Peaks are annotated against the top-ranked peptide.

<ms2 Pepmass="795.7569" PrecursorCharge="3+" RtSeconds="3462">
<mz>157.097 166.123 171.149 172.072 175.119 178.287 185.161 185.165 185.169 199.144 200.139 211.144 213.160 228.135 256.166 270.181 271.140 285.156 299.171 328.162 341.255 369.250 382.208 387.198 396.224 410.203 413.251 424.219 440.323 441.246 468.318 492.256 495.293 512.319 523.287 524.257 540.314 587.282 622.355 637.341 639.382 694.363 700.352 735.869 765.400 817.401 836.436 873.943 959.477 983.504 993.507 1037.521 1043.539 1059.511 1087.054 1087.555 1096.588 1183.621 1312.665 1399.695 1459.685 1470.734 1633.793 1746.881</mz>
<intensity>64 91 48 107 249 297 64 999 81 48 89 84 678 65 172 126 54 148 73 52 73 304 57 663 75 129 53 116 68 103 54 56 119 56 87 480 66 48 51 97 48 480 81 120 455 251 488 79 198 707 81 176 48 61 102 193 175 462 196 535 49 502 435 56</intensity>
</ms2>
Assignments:
* 175.119 = y(1)+ +R
* 387.198 = y(3)+ +PD
* 524.257 = y(4)+ +H
* 637.341 = y(5)+ +I
* 694.363 = y(6)+ +G
* 765.400 = y(7)+ +A
* 836.436 = y(8)+ +A
* 983.504 = y(9)+ +F
* 492.256 = y(9)++
* 1096.588 = y(10)+ +L
* 1183.621 = y(11)+ +S
* 1312.665 = y(12)+ +E
* 1399.695 = y(13)+ +S
* 700.352 = y(13)++
* 1470.734 = y(14)+ +A
* 735.869 = y(14)++
* 1633.793 = y(15)+ +Y
* 817.401 = y(15)++
* 1746.881 = y(16)+ +I
* 873.943 = y(16)++
* 959.477 = y(18)++ +GN
* 1037.521 = y(20)++ +GV
* 1087.054 = y(21)++ +V
* 213.160 = b(2)+ +LV
* 369.250 = b(4)+ +VG
* 468.318 = b(5)+ +V
* 639.382 = b(7)+ +GN
* 622.355 = b(7)-NH3+
* 185.165 = a(2)+
* 341.255 = a(4)+
* 440.323 = a(5)+
* 157.097 = int(VG)
* 171.149 = int(VV-CO)
* 172.072 = int(GN)
* 199.144 = int(VV)
* 200.139 = int(NI-CO)
* 228.135 = int(NI)
* 256.166 = int(VVG)
* 271.140 = int(VGN)
* 285.156 = int(GNI)
* 328.162 = int(GVGN)
* 1087.555 = y(21)++ isotope
Ranking:
- LVVGVGNIYASESLFAAGIHPDR (prob. 0.99)
Chemical formula: C108H169N29O32; Mass error: +0.0 ppm; Matched intensity: 84%; Cleavages seen: 19 of 22; Protein: Formamidopyrimidine-DNA glycosylase (mutM, P64148); Organism: Escherichia coli; Observed mass: 2384.249 Da; Stretches of unproven order: L1-V2, G6-N7, P21-D22

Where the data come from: Species: Escherichia coli. Recorded for this sample: run type: fraction series; strain: K12; material: affinity pull-down eluate from cell lysate; genotype: SPA-tagged nusG; treatment: anti-FLAG pull-down, bait NusG; extract: sulfo-SDA crosslinked tryptic peptides, peptide size exclusion fraction; fraction: SEC fraction 07. Enzyme: trypsin. Measurements were performed with Orbitrap Fusion Lumos as the instrument.